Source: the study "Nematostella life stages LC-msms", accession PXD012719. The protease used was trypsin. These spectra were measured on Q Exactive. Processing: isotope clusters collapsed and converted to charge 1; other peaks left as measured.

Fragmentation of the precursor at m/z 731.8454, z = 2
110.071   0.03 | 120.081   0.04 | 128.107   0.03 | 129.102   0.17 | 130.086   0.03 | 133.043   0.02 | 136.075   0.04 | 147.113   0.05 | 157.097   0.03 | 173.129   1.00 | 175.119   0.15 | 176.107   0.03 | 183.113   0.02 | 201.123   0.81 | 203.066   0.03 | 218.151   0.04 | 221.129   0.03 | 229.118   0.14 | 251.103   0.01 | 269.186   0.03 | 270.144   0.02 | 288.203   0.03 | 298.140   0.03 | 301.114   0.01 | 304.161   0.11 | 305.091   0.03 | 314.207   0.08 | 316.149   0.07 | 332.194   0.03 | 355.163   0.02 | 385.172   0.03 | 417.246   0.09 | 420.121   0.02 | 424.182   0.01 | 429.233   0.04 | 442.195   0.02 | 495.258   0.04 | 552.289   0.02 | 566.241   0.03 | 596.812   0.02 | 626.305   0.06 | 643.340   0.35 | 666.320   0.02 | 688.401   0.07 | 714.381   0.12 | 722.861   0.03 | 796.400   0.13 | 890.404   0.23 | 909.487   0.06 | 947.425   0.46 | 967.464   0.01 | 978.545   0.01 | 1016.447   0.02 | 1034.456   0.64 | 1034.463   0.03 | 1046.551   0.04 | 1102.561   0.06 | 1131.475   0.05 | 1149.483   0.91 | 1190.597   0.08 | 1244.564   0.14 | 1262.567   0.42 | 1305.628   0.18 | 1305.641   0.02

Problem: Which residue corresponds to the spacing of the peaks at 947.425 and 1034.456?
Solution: For a gap of 87.031, the match is serine (S), with residue mass 87.032.

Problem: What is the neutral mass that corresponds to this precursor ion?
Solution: That works out to 1461.676 Da: (m/z − 1.00728) × 2.

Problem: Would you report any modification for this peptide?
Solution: Yes. To report: carbamidomethylation on C7.

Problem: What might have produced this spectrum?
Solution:
- SIIDSGC(cam)SPEIER - confident, 99%

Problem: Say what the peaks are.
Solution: 175.119 (y1+); 304.161 (y2+); 417.246 (y3+); 643.340 (y5+); 890.404 (y7+); 947.425 (y8+); 1034.456 (y9+); 1149.483 (y10+); 1262.567 (y11+); 201.123 (b2+); 314.207 (b3+); 429.233 (b4+); 1016.447 (y9-H2O+); 1131.475 (y10-H2O+); 566.241 (y10-H2O++); 1244.564 (y11-H2O+); 183.113 (b2-H2O+); 173.129 (a2+); 203.066 (int(DS)); 229.118 (int(ID)); 298.140 (int(IDS-H2O)); 305.091 (int(SGC(cam))); 316.149 (int(IDS)); 420.121 (int(DSGC(cam))); 133.043 (imm C(cam))